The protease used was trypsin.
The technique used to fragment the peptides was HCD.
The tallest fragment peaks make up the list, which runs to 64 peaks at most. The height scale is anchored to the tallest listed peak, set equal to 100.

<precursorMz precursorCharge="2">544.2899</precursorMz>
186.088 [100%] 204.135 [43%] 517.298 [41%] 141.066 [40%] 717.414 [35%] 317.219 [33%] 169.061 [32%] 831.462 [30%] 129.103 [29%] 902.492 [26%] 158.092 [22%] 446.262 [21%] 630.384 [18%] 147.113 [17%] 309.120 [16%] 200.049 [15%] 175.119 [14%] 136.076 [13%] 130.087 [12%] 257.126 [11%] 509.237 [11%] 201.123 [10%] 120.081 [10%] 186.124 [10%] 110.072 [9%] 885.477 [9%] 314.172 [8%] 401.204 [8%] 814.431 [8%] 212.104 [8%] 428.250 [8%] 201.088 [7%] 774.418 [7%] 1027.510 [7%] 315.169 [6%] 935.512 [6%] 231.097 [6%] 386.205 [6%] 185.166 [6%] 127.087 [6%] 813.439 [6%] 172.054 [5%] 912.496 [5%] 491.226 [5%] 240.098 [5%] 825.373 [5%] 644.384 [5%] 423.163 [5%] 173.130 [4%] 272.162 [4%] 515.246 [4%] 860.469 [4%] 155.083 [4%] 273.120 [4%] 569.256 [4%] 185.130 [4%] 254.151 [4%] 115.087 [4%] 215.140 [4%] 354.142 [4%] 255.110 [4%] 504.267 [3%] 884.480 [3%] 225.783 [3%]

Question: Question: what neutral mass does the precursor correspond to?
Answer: In daltons, 1086.565, from (m/z − 1.00728) × 2.

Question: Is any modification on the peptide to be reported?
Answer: Yes. To be listed: deamidation on Q8.

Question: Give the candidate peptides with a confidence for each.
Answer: ANANSLAQ(deam)LGK (99%)

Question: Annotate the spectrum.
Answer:
129.103  y1-H2O
130.087  y1-NH3
147.113  y1
158.092  a2
169.061  b2-NH3
173.130  int SL-CO
185.130  int LA
186.088  b2
186.124  y2-H2O
201.088  int AQ(deam)
201.123  int SL
204.135  y2
240.098  b3-NH3
254.151  int SLA-H2O
255.110  int ANS-H2O
257.126  b3
272.162  int SLA
273.120  int ANS
314.172  int LAQ(deam)
315.169  int NSL
317.219  y3
354.142  b4-NH3
386.205  int ANSL
401.204  int SLAQ(deam)
428.250  y4-H2O
446.262  y4
517.298  y5
630.384  y6
717.414  y7
814.431  y8-NH3
831.462  y8
884.480  y9-H2O
885.477  y9-NH3
902.492  y9

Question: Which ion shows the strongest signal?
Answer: At m/z 186.088: b2, corresponding to the first 2 residues (AN), charge 1+.

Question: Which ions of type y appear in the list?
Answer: y1, y2, y3, y4, y5, y6, y7, y8 and y9.

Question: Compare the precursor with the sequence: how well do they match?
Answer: Against the calculated m/z of 544.2907, the error is -1.6 ppm.